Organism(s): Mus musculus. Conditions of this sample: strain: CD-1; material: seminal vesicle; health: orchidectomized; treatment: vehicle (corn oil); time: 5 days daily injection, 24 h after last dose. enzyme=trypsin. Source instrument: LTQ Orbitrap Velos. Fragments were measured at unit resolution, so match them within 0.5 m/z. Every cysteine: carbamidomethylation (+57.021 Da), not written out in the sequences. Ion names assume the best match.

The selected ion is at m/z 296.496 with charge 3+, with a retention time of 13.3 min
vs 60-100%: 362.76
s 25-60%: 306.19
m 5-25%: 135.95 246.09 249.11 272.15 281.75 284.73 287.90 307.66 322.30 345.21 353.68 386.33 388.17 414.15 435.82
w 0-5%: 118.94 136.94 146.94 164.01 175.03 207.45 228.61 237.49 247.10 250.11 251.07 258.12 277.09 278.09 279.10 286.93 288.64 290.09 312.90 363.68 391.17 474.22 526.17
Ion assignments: y1 +R = 175.03, y2 +A = 246.09, y3 +V = 345.21, y4 +E = 474.22, y5++ +H = 306.19, y6++ +L = 362.76, b2 +YL = 277.09, b3 +H = 414.15, a2 = 249.11, imm Y = 135.95
Likeliest peptide: YLHEVAR (near certain, 99%)
PTMs: none | Molecular formula: C40H62N12O11 | Share of listed intensity explained: 60% | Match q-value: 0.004 | Termini: one end was not made by the enzyme | Residues whose order the peaks leave open: none